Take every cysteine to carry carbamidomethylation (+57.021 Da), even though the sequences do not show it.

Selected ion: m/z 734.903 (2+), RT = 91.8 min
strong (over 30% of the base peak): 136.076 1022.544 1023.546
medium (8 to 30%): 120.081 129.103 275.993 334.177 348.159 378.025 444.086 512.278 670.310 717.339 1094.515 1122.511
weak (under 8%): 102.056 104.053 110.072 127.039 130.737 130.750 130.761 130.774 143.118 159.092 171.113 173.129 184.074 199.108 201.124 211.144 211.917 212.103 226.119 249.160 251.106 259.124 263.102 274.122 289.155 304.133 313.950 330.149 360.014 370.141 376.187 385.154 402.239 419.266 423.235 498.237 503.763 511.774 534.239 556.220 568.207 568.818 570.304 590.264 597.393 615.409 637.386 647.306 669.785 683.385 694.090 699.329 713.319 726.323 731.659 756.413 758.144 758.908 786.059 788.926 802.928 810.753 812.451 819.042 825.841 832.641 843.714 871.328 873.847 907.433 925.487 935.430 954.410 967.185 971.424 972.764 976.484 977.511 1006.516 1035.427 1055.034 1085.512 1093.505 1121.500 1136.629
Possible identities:
1. LGYLPNQLFRTF, probability 99%
Formula: C71H105N17O17
Cleavages seen: 7 of 11
Protein match: ATP-dependent RNA helicase DDX1 (DDX1, Q92499)
Species: Homo sapiens
Residues the ladder does not order: L1-G2, N6-Q7, R10-F12
Explained peaks: {"120.08": "immonium F", "136.08": "immonium Y", "143.12": "a2", "171.11": "b2", "334.18": "b3", "423.24": "y3", "511.77": "y8++", "570.30": "y4", "683.39": "y5", "756.41": "internal PNQLFR", "925.49": "y7", "1022.54": "y8"}

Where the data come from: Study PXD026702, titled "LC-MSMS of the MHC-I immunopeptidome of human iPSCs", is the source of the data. Species: Homo sapiens. Conditions of this sample: strain: Fibro-iPSC; material: cells; treatment: untreated; extract: MHC class I immunoprecipitation (W6/32). No protease was used to prepare these peptides. The experiment used Q Exactive HF as its mass spectrometer.